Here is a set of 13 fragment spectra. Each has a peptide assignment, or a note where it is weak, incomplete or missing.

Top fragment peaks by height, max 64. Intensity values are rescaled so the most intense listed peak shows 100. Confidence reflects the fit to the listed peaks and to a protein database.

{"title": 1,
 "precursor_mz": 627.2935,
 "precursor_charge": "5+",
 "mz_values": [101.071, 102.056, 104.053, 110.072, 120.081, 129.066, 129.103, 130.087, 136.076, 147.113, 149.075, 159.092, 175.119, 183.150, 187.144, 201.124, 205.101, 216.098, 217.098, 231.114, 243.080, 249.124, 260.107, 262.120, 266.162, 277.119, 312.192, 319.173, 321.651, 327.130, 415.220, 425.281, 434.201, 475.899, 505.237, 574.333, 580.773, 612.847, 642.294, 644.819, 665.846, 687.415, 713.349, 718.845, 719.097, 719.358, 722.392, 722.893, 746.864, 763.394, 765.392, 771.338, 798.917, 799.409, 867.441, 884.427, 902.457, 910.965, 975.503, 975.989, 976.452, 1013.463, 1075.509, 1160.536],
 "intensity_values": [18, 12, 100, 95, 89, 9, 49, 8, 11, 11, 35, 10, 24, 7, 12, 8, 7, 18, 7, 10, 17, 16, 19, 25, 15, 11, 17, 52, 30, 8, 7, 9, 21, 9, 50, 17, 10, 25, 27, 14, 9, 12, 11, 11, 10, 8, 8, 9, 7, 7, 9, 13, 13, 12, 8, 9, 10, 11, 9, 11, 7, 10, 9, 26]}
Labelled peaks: y1 +R (175.119), y3 +GS (319.173), y4 +D (434.201), y5 +A (505.237), y6 +H (642.294), y6 2+ (321.651), y7 +E (771.338), y8 +I (884.427), y9 +E (1013.463), y10 +F (1160.536), y10 2+ (580.773), y11 2+ +K (644.819), y12 2+ +H (713.349), y12 3+ (475.899), b2 +MQ (260.107), b2-NH3 (243.080), int. FE-CO (249.124), int. HK (266.162), int. FE (277.119), imm Q (101.071), imm E (102.056), imm M (104.053), imm H (110.072), imm F (120.081)
Putative IDs: {"MQFEEGERDLVMLQHKFEIEHADGSR isolated at M+1": 0.45, "MQFEEGERDLVMLQ(+0.98)HKFEIEHADGSR": 0.35}
Measured neutral mass: 3131.431 Da (M+1 peak)

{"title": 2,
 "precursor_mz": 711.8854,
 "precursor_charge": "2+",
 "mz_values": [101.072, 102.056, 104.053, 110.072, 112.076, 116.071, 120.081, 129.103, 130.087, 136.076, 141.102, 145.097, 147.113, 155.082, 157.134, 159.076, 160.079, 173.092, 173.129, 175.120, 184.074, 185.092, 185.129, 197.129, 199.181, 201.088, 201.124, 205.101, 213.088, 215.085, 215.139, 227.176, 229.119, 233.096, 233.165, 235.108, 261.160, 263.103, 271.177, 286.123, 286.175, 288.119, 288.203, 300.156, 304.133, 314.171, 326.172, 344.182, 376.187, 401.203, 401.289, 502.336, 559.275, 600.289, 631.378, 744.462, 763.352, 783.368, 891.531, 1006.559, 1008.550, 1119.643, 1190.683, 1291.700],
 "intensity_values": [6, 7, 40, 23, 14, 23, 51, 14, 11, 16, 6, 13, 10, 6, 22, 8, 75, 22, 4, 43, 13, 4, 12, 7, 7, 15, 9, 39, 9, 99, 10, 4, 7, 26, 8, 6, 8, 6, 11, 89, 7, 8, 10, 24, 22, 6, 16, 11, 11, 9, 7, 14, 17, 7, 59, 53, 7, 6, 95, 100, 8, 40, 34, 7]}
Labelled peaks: nothing assigned
Putative IDs: unknown
Measured neutral mass: 1421.756 Da

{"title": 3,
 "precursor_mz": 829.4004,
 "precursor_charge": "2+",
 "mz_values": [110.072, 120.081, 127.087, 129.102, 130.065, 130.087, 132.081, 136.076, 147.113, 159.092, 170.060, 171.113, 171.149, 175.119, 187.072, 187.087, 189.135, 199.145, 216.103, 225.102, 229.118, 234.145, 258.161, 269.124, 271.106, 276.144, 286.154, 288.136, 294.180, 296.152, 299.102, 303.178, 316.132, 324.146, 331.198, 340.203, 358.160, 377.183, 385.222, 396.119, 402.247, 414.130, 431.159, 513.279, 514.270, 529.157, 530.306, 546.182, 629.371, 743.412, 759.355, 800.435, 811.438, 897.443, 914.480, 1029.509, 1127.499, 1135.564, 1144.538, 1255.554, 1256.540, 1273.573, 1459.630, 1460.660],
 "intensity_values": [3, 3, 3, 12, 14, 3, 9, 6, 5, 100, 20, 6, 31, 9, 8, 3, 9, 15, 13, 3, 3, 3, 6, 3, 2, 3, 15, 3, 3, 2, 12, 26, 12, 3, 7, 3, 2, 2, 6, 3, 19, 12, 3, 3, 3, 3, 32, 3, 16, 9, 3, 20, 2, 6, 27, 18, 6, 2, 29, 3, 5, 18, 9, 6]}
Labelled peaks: y1 +R(+14.02) (189.135), y2 +N (303.178), y3 +V (402.247), y4 +Q (530.306), y5 +V (629.371), y6 +N (743.412), y7 +G (800.435), y8 +N (914.480), y9 +D (1029.509), y10 +D (1144.538), y11 +E (1273.573), y12 +W (1459.630), b2 +VV (199.145), b3 +W (385.222), b4 +E (514.270), b11 (1256.540), y2-NH3 (286.154), y4-NH3 (513.279), y8-NH3 (897.443), y10-NH3 (1127.499), y11-H2O (1255.554), a2 (171.149), int. WE-CO (288.136), int. WE (316.132), int. WED (431.159), int. WEDD (546.182), imm W (159.092)
Putative IDs: {"VVWEDDNGNVQVNR(+14.02)": 0.90}
PTMs: methylation on R14 | Calculated mass: 1656.7856 Da | Cleavages seen: 12 of 13 | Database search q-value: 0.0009 | Measured neutral mass: 1656.786 Da

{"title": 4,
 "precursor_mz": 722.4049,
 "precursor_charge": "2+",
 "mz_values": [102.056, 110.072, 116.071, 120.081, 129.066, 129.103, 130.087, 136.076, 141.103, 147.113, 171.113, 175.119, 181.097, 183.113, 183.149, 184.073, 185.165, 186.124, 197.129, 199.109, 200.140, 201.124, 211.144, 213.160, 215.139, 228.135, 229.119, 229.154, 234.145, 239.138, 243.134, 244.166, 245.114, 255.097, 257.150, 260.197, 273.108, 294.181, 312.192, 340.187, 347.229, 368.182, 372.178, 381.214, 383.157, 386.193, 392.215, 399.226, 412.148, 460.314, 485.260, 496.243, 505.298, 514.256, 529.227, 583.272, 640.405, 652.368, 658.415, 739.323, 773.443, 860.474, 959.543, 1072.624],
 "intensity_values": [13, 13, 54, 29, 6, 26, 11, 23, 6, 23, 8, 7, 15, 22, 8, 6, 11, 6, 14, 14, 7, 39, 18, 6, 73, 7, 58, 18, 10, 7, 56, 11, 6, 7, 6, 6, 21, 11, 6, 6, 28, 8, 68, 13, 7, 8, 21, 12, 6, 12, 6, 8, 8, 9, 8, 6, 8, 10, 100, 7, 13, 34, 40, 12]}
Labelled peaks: y1 +K (147.113), y2 +L (260.197), y3 +S (347.229), y4 +L (460.314), y6 +PT (658.415), y7 +D (773.443), y8 +S (860.474), y9 +V (959.543), y10 +I (1072.624), b2 +VE(+14.02) (243.134), b3 +E (372.178), b4 +I (485.260), y1-H2O (129.103), y1-NH3 (130.087), y6-H2O (640.405), a2 (215.139), int. PT-CO (171.113), int. PT-H2O (181.097), int. LS-H2O (183.113), int. IV-CO (185.165), int. PT (199.109), int. LS (201.124), int. IV (213.160), int. E(+14.02)E-CO (245.114), int. E(+14.02)E-H2O (255.097), int. E(+14.02)E (273.108), int. PTL-H2O (294.181), int. PTL (312.192), int. E(+14.02)EI-H2O (368.182), int. E(+14.02)EI (386.193), int. PTLS (399.226), imm E (102.056)
Putative IDs: {"VE(+14.02)EIVSDPTLSLK": 0.45, "VEE(+14.02)IVSDPTLSLK": 0.45}
Measured neutral mass: 1442.795 Da

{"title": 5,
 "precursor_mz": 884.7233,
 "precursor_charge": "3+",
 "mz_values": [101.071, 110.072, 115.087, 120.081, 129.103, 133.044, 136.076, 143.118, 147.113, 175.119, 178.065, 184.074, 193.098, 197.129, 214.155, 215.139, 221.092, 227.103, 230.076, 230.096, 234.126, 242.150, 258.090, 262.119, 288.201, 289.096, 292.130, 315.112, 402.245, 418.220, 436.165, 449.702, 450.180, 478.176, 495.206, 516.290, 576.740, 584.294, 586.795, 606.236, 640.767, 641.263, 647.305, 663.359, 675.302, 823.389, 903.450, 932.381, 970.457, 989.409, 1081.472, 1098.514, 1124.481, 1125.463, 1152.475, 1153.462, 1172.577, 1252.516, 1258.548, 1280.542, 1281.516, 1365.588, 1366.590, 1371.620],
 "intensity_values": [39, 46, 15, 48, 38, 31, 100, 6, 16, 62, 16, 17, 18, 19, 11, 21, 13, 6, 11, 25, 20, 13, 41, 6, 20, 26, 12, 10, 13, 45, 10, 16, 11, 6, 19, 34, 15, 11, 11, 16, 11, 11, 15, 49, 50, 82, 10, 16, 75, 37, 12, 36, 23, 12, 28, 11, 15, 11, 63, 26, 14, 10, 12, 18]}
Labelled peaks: y1 +R (175.119), y2 +I (288.201), y3 +N (402.245), y4 +N (516.290), y5 +F (663.359), y6 +C(+57.02) (823.389), y7 +F (970.457), y8 +Q (1098.514), y9 +C(+57.02) (1258.548), y10 +I (1371.620), b2 +NF (262.119), b3 +R (418.220), b5 +PC(+57.02) (675.302), b7 +PC(+57.02) (932.381), b8 +G (989.409), b8 2+ (495.206), b9 +Y (1152.475), b9 2+ (576.740), b10 +Q (1280.542), b10 2+ (640.767), b17 2+ (1125.463), a2 (234.126), a5 (647.305), a9 (1124.481), int. GY-CO (193.098), int. QI-CO (214.155), int. GY (221.092), int. PC(+57.02)-CO (230.096), int. QI (242.150), int. PC(+57.02) (258.090), int. C(+57.02)Q (289.096), int. YQ (292.130), int. PC(+57.02)G (315.112), int. C(+57.02)QF (436.165), int. PC(+57.02)GY (478.176), int. PC(+57.02)GYQ (606.236), imm Q (101.071), imm F (120.081), imm C(cam) (133.044), imm Y (136.076), b10 2+ 13C (641.263)
Putative IDs: {"NFRPC(+57.02)PC(+57.02)GYQIC(+57.02)QFC(+57.02)FNNIR isolated at M+1": 0.95}
PTMs: carbamidomethylation on C5, carbamidomethylation on C7, carbamidomethylation on C12 and carbamidomethylation on C15 | Calculated mass: 2650.1450 Da | Cleavages seen: 16 of 19 | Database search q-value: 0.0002 | Measured neutral mass: 2651.148 Da (M+1 peak)

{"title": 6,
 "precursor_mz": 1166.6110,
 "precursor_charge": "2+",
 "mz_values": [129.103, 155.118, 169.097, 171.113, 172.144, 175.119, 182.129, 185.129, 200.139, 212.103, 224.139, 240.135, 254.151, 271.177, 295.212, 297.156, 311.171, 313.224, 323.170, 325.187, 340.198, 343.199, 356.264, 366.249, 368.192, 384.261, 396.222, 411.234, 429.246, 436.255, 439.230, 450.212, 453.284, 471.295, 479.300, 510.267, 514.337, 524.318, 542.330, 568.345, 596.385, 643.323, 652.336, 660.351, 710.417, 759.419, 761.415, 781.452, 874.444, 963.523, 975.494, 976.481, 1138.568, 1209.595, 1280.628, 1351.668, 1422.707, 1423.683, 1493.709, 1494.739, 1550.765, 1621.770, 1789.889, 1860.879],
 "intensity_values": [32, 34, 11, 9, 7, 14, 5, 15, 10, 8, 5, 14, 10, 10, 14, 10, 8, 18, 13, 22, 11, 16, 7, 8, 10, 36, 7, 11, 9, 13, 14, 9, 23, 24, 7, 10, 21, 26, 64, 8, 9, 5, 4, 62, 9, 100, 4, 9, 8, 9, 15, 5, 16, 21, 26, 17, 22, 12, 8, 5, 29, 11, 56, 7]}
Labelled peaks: y1 +R (175.119), y4 +SGM (450.212), y6 +PI (660.351), y7 +V (759.419), y8 +D (874.444), y9 +T (975.494), y11 +AY (1209.595), y12 +A (1280.628), y13 +A (1351.668), y14 +A (1422.707), y16 +GA (1550.765), y19 +PAA (1789.889), b2 +KA (200.139), b3 +L (313.224), b4 +A (384.261), b5 +S (471.295), b6 +A (542.330), b8 +PA (710.417), b9 +A (781.452), y6-NH3 (643.323), b2-H2O (182.129), b3-H2O (295.212), b4-H2O (366.249), b5-H2O (453.284), b6-H2O (524.318), b12-NH3 (963.523), a2 (172.144), a4 (356.264), a6 (514.337), int. AP (169.097), int. AL (185.129), int. APA (240.135), int. PAAG (297.156), int. APAA (311.171), int. ALAS (343.199), int. PAAGA (368.192), int. PAAGAA (439.230)
Putative IDs: {"KALASAPAAGAAAAAYTDVPISGMR isolated at M+1": 0.99}
PTMs: none | Calculated mass: 2330.2053 Da | Cleavages seen: 17 of 24 | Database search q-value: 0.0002 | Measured neutral mass: 2331.207 Da (M+1 peak)

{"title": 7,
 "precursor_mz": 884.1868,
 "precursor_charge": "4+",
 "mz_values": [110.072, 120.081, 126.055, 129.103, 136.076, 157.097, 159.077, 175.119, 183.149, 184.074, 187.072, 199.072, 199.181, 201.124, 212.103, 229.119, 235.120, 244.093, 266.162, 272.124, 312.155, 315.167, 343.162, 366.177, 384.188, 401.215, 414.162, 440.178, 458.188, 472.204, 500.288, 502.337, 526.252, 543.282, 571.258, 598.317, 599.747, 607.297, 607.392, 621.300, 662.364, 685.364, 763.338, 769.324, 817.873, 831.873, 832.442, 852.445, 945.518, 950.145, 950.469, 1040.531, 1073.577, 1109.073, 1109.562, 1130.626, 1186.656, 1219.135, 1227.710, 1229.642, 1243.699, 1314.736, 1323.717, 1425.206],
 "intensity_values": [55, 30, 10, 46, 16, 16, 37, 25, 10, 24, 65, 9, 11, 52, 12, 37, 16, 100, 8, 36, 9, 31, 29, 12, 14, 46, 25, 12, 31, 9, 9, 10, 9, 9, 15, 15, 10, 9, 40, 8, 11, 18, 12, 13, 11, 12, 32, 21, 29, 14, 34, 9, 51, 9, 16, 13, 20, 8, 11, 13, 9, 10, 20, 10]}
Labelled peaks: y1 +R (175.119), y3 +PE (401.215), y4 +V (500.288), y6 +NA (685.364), y7 +F (832.442), y8 +L (945.518), y9 +Q (1073.577), y10 +I (1186.656), y11 +H (1323.717), y11 2+ (662.364), b2 +DA (187.072), b3 +G (244.093), b4 +V (343.162), b5 +D (458.188), b25 3+ (950.469), y3-NH3 (384.188), b5-H2O (440.178), a2 (159.077), a4 (315.167), int. GV-CO (129.103), int. GV (157.097), int. DI-CO (201.124), int. DI (229.119), int. GVD (272.124), int. LDH (366.177), int. PSND (414.162), imm H (110.072), imm F (120.081), imm Y (136.076)
Putative IDs: {"DAGVDIIPSNDFAH(+15.99)YDHVLDHIQLFNAVPER": 0.15, "DAGVDIIPSNDFAHYDH(+15.99)VLDHIQLFNAVPER": 0.15}
Measured neutral mass: 3532.718 Da

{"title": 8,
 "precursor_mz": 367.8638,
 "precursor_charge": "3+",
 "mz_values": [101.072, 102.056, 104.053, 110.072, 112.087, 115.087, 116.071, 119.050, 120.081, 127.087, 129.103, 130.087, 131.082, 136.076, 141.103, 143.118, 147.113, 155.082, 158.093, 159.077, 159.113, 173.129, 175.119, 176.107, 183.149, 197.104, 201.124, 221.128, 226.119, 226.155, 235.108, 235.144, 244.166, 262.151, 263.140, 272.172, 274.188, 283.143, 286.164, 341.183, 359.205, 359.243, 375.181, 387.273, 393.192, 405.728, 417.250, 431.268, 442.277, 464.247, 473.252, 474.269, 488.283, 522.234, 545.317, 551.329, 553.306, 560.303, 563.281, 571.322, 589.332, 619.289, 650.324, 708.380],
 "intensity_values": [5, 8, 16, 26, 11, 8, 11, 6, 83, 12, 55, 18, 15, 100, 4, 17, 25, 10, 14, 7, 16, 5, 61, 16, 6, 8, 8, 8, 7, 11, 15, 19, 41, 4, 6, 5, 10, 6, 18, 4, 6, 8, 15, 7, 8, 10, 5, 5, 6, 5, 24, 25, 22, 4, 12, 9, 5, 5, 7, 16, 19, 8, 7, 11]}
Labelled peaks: y1 +R (175.119), y2 +S (262.151), y3 +M (393.192), y4 +E (522.234), y5 +P (619.289), y8 2+ +GRL (473.252), b2 +GP (155.082), y1-NH3 (158.093), y3-H2O (375.181), y8-H2O 2+ (464.247), a2 (127.087), imm E (102.056), imm M (104.053), imm R-NH3 (112.087)
Putative IDs: {"GPGRLPEMSR isolated at M+2": 0.99}
PTMs: none | Calculated mass: 1098.5604 Da | Cleavages seen: 6 of 9 | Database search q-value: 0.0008 | Measured neutral mass: 1100.570 Da (M+2 peak)

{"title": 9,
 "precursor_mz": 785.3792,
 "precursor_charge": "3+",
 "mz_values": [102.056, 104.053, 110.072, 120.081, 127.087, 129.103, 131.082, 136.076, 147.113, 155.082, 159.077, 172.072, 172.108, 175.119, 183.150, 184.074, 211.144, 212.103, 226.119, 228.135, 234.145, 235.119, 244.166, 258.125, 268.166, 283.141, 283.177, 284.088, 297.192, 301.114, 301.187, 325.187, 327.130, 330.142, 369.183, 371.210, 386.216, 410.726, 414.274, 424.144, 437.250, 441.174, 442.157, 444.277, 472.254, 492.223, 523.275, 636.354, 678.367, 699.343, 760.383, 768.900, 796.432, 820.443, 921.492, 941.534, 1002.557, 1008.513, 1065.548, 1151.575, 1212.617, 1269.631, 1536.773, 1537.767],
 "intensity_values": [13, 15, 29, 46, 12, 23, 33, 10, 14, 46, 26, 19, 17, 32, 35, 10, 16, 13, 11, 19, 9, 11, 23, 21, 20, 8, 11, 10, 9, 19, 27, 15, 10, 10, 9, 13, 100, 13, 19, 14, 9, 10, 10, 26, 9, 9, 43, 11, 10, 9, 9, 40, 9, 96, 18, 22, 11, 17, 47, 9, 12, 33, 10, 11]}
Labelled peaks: y1 +R (175.119), y3 +PN (386.216), y4 +H (523.275), y5 +I (636.354), y7 +PS (820.443), y7 2+ (410.726), y8 +T (921.492), y10 +GS (1065.548), y11 +F (1212.617), y12 +G (1269.631), y15 2+ +PGL (768.900), b2 +SA (159.077), b4 +NG (330.142), y15-NH3 2+ (760.383), b5-H2O (441.174), b5-NH3 (442.157), a2 (131.082), int. PG-CO (127.087), int. PG (155.082), int. NG (172.072), int. PN (212.103), int. LGG (228.135), int. HP (235.119), int. PGL (268.166), int. NGE (301.114), int. PGLG (325.187), int. PGLGF (472.254), imm E (102.056), imm M (104.053), imm H (110.072), imm F (120.081)
Putative IDs: {"SANGELGGMPGLGFGSTPSIHPNR isolated at M+1": 0.85, "SAN(+0.98)GELGGMPGLGFGSTPSIHPNR": 0.10}
PTMs: none | Calculated mass: 2352.1281 Da | Cleavages seen: 12 of 23 | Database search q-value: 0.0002 | Measured neutral mass: 2353.116 Da (M+1 peak)

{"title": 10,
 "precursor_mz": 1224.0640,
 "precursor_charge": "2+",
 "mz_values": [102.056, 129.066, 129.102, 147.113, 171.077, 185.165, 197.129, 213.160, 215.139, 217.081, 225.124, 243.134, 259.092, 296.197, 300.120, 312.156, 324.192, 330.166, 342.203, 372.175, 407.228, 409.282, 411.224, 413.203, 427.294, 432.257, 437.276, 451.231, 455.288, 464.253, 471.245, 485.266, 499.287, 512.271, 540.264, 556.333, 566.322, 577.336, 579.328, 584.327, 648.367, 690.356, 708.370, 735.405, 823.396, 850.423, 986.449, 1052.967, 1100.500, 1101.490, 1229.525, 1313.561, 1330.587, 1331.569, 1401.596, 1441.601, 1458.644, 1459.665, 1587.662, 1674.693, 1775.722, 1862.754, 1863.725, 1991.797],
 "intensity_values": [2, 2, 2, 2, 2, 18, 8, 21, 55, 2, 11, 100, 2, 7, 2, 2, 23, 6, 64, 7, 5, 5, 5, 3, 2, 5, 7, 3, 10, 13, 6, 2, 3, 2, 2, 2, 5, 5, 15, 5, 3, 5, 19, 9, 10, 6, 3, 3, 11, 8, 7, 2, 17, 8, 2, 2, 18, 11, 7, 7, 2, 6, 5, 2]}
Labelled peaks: y1 +K (147.113), y3 +RE (432.257), y4 +F (579.328), y5 +E (708.370), y6 +D (823.396), y7 +Y (986.449), y8 +N (1100.500), y9 +E (1229.525), y10 +T (1330.587), y12 +GA (1458.644), y18 2+ (1052.967), b2 +EI (243.134), b3 +V (342.203), b4 +I (455.288), b5 +E (584.327), y1-H2O (129.102), y5-H2O (690.356), y10-NH3 (1313.561), y12-NH3 (1441.601), b2-H2O (225.124), b3-H2O (324.192), b4-H2O (437.276), b5-H2O (566.322), a1 (102.056), a2 (215.139), a4 (427.294), a5 (556.333), int. GA (129.066), int. IV-CO (185.165), int. IV (213.160), int. ES (217.081), int. IES-H2O (312.156), int. IES (330.166)
Putative IDs: {"EIVIESTSEGATENYDEFREK isolated at M+1": 0.99}
PTMs: none | Calculated mass: 2445.1183 Da | Cleavages seen: 14 of 20 | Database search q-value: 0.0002 | Measured neutral mass: 2446.113 Da (M+1 peak)

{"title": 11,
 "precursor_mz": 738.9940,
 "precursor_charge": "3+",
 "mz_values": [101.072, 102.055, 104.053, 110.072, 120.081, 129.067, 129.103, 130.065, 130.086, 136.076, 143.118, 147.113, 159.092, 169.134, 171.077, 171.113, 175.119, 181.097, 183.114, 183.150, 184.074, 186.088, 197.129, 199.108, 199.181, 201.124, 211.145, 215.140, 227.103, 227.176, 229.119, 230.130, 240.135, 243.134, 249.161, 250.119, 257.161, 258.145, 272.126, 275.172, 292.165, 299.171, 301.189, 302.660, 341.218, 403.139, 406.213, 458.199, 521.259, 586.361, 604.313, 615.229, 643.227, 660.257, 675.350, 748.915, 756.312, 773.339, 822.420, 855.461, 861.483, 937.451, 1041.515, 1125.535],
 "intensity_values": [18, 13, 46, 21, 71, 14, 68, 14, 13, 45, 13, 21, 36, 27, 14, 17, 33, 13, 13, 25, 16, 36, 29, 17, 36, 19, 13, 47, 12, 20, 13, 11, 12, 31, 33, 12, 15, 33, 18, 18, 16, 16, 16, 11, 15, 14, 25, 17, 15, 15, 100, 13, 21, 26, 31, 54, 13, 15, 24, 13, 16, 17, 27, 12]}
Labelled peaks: y1 +K (147.113), y2 +Q (275.172), y3 +M (406.213), y5 +PT (604.313), y5 2+ (302.660), y6 +A (675.350), y7 +F (822.420), y8 +D (937.451), y10 +ST (1125.535), b6 (660.257), b7 +L (773.339), y1-H2O (129.103), y1-NH3 (130.086), y2-H2O (257.161), y2-NH3 (258.145), b6-NH3 (643.227), b7-NH3 (756.312), a2 (230.130), int. NAL (299.171), int. AGC(+57.02)N (403.139), imm Q (101.072), imm M (104.053), imm F (120.081), imm W (159.092)
Putative IDs: {"WAGC(+57.02)NALGQMSTDFAPTMQK isolated at M+1": 0.75, "WAGC(+57.02)NALGQ(+0.98)MSTDFAPTMQK": 0.25}
Measured neutral mass: 2213.960 Da (M+1 peak)

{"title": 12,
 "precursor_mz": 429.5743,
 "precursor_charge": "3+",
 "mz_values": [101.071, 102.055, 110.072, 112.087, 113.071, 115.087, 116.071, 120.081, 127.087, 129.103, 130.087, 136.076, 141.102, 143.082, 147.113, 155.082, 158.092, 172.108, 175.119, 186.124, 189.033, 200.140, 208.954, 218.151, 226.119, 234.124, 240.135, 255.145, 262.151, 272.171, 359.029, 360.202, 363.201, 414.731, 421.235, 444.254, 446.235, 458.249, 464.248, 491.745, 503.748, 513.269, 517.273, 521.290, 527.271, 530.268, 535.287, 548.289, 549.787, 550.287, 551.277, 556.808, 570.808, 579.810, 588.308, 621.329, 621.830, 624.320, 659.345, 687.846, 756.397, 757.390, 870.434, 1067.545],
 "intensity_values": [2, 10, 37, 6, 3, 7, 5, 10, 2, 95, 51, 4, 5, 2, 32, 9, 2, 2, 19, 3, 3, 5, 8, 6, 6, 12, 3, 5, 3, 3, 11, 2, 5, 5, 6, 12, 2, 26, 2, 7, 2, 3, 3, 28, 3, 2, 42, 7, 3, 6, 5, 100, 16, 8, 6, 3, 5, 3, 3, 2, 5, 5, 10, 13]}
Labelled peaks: y1 +R (175.119), y3 +E(+14.02)Q (446.235), y4 +A (517.273), y5 +A (588.308), y6 +A (659.345), y7 +P (756.397), y11 2+ (579.810), b2 +KA (200.140), b9 2+ (421.235), y1-NH3 (158.092), y10-H2O 2+ (535.287), b11-NH3 2+ (548.289), int. PAA (240.135), int. PPPA (363.201), imm Q (101.071), imm H (110.072), imm R-NH3 (112.087)
Putative IDs: {"KAHPPPAAAE(+14.02)QR": 0.85}
PTMs: methylation on E10 | Calculated mass: 1285.6891 Da | Cleavages seen: 8 of 11 | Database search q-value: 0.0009 | Measured neutral mass: 1285.701 Da

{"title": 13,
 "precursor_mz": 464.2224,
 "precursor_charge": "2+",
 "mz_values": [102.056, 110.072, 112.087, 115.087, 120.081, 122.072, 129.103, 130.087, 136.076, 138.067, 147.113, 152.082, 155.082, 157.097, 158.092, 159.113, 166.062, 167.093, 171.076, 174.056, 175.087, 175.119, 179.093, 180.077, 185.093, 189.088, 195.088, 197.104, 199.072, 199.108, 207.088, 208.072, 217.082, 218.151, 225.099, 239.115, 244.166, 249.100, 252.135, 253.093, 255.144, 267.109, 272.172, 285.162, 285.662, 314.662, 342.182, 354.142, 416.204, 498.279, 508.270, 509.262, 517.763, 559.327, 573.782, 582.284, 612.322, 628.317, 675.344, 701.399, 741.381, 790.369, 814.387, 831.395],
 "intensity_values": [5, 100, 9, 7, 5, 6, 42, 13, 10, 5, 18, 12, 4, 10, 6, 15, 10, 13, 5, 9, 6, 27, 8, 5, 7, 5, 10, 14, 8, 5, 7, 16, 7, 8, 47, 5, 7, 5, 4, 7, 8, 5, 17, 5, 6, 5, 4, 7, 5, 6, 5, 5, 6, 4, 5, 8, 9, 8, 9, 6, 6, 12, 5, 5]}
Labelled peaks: y1 +R (175.119), y6 (675.344), y7 +D (790.369), b2 +HD (253.093), y1-NH3 (158.092), a2 (225.099), a3 (354.142), imm E (102.056), imm H (110.072), imm R-NH3 (112.087)
Putative IDs: {"HDEEKGGR": 0.30}
Measured neutral mass: 926.430 Da

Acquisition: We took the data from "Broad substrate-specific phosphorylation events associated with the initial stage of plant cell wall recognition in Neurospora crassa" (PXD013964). The analysed material came from Neurospora crassa. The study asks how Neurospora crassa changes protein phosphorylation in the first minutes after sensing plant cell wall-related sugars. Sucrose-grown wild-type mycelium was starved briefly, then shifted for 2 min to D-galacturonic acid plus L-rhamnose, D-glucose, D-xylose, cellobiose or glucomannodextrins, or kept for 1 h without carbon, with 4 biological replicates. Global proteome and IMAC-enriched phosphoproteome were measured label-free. Sample conditions: strain: FGSC 2489; genotype: wild type; medium: Vogel's salts, pre-grown on 2% sucrose; treatment: D-galacturonic acid + L-rhamnose; dose: 1 mM each; time: 2 minute. The protein sample was treated with trypsin for digestion. The instrument was Q Exactive.